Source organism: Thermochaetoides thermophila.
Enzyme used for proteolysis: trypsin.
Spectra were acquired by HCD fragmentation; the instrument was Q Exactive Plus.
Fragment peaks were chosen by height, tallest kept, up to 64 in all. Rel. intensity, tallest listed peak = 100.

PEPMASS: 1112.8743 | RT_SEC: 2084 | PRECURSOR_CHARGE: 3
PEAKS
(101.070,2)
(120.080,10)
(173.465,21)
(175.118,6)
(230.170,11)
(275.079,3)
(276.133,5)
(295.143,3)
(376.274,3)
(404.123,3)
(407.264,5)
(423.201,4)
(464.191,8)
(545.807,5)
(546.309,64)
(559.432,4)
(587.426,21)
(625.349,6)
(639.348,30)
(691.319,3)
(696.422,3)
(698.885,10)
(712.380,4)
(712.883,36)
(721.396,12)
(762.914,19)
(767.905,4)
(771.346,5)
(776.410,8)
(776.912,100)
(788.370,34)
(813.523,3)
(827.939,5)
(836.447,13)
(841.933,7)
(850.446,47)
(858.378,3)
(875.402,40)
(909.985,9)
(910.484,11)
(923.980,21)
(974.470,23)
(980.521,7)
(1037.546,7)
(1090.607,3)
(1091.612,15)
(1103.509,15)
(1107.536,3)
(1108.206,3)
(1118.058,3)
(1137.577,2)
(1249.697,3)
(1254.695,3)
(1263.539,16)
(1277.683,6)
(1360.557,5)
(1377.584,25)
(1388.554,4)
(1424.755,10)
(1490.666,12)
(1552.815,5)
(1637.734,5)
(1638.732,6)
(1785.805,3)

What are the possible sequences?
1) [+229.1629]-K[+229.1629]PEYDWFQFFLNC[+57.0215]EVSPNLC[+57.0215]ER, 0.99

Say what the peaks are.
101.07 Q immonium, 120.08 F immonium, 175.12 y1, 230.17 cleaved tag, 275.08 int NC[+57.0215], 276.13 int FQ, 295.14 int FF, 404.12 int NC[+57.0215]E, 407.26 b3 2+, 423.20 int FQF, 464.19 y3, 546.31 b5 2+, 559.43 a1, 587.43 b1, 639.35 b6 2+, 691.32 y5, 712.88 b7 2+, 767.91 b8-H2O 2+, 771.35 y6-NH3, 776.91 b8 2+, 788.37 y6, 813.52 b3, 841.93 b9-NH3 2+, 850.45 b9 2+, 858.38 y7-NH3, 875.40 y7, 923.98 b10 2+, 974.47 y8, 980.52 b11 2+, 1037.55 b12 2+, 1091.61 b5, 1103.51 y9, 1249.70 a6, 1263.54 y10, 1277.68 b6, 1360.56 y11-NH3, 1377.58 y11, 1424.76 b7, 1490.67 y12, 1552.82 b8, 1637.73 y13, 1638.73 y13 M+1

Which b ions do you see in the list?
b1, b3, b5, b6, b7, b8, b9, b10, b11 and b12.